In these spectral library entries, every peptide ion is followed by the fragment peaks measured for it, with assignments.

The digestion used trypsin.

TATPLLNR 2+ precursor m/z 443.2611
64.067 3
70.065 32 immonium P
72.028 3
72.081 32
74.060 31 a1
84.045 15
84.081 47
86.096 100 immonium L/I
99.170 3
101.071 3
102.055 5
110.071 36
116.330 3
120.081 28
129.102 45
130.086 25
134.225 3
136.076 14
143.118 25
145.097 29 a2
147.113 43
173.092 27 b2
175.119 8 y1
177.124 4
187.144 6
199.145 3
211.109 4
228.134 5
230.114 4
238.032 3
246.181 8
252.109 4
267.116 8
271.602 3
294.181 32
319.294 3
348.164 6
365.195 7
366.176 7
402.241 6 y3
409.209 5
480.218 4
515.336 7 y4
612.380 36 y5
659.349 6
716.393 4
Estimated probability: 0.95

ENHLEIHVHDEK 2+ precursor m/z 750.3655
105.052 4
110.071 100 immonium H
129.102 18 y1-H2O
130.086 7 y1-NH3
147.113 19 y1
156.183 4
173.515 4
181.108 4
223.155 8 int. HL-CO
237.134 6 int. HV
240.135 4
251.150 24 int. HL
252.893 4
253.093 21 int. HD
258.144 36 y2-H2O
276.155 25 y2
363.142 48 b3-H2O
364.125 17 b3-NH3
380.194 5 int. HLE
381.151 56 b3
382.134 6 int. HDE
391.182 32 y3
449.218 4
466.243 5 a4
476.225 5 b4-H2O
477.214 5 b4-NH3
494.234 19 b4
510.229 5 y4-H2O
528.240 54 y4
536.103 4
605.264 22 b5-H2O
623.279 19 b5
627.310 18 y5
719.341 9 b6-NH3
729.397 6
736.355 8 b6
764.365 30 y6
845.439 5
855.405 8 b7-H2O
873.411 8 b7
877.445 19 y7
879.439 5
972.484 17 b8
989.480 6 y8-NH3
1006.497 42 y8
1072.893 4
1119.577 27 y9
1120.566 18
1402.192 5
Estimated probability: 0.99

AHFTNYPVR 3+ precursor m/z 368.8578
84.045 5
84.081 17
86.096 40
87.055 9 immonium N
88.039 5
90.816 1
91.054 6
101.060 12
102.055 2
104.053 2
110.071 18 immonium H
116.071 2
119.049 3
120.081 13 immonium F
129.102 13
130.086 7
135.102 10
136.076 100 immonium Y
138.092 1
141.102 6
147.113 12
158.092 2 y1-NH3
166.061 2
169.133 7 int. PV-CO
175.119 28 y1
181.108 2 a2
183.112 2
186.123 11 y3^2
192.077 3
197.128 2 int. PV
201.123 34
209.103 27 b2
213.160 2
217.108 9
224.621 1
229.119 6
233.091 2
247.853 1
251.150 6
257.161 2 y2-NH3
266.160 3
274.188 17 y2
284.172 9
285.136 3 int. HF
310.176 5
327.079 3
353.228 2 y3-H2O
354.213 3 y3-NH3
356.170 10 b3
363.166 2 int. FTN
364.233 2
371.239 46 y3
397.256 7
439.210 2 b4-H2O
457.216 3 b4
508.230 1
510.338 13
522.326 2
526.234 2
534.305 2 y4
553.253 5 b5-H2O
554.249 2
571.263 3 b5
622.272 1
Estimated probability: 0.99

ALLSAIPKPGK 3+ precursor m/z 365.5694
84.045 13
84.081 15 immonium K-NH3
86.096 100 immonium L/I
102.055 8
104.631 2
110.071 7
120.081 2
129.102 12 y1-H2O
130.087 6 y1-NH3
130.257 1
136.076 11
136.804 1
140.082 3
147.113 9 y1
148.118 2 y1+i
157.134 23 a2
159.077 2 int. SA
173.026 1
173.092 3
173.128 2 int. LS-CO
175.119 7
183.113 3 int. LS-H2O
185.128 3 b2
201.123 2 int. LS
204.135 2 y2
226.155 10 int. PK
239.113 3
246.157 7
254.150 6
260.196 3
272.163 2
287.455 2
301.187 18 y3
303.088 2
319.111 2
391.678 2
526.333 13 y5
542.689 2
573.170 2
606.296 3
639.416 2 y6
696.258 2
717.325 2
1039.621 2
Estimated probability: 0.98